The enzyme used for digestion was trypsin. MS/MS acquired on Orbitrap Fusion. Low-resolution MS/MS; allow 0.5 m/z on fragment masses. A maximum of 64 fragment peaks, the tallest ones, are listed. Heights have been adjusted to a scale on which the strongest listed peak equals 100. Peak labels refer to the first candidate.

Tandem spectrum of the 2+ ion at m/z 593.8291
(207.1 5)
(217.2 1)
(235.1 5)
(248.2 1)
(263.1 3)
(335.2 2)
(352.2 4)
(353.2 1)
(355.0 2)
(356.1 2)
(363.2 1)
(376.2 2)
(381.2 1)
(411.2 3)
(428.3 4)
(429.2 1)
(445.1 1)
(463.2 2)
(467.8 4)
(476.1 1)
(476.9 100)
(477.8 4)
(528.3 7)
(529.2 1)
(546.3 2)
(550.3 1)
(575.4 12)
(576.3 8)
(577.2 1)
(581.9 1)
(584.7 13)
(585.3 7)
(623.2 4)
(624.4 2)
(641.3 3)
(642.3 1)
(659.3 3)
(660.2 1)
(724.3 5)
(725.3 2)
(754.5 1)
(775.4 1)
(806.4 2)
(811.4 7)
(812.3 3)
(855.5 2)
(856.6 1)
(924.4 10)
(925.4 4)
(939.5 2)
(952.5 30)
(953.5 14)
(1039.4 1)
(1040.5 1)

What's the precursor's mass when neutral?
1185.644 Da, found by subtracting 1.00728 from the m/z and multiplying the difference by 2.

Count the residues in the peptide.
Its length is 10 residues.

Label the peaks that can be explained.
a2 = 207.1; b2 = 235.1; y7++ = 428.3; y8-H2O++ = 467.8; y8++ = 476.9; b5 = 546.3; precursor-H2O++ = 584.7; y5-H2O = 623.2; y5-H2O 13C = 624.4; b6 = 659.3; b6 13C = 660.2; b7 = 806.4; y7 = 855.5; y7 13C = 856.6; y8 = 952.5; b8 = 953.5; b9 = 1040.5

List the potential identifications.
{"SFPTILFFSK": "99%"}

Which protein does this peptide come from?
Adenosine 5'-phosphosulfate reductase (KP509_32G028100, Q6PMM2), residues 421 to 430.

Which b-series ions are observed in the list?
b2, b5, b6, b7, b8 and b9.

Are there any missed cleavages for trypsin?
None.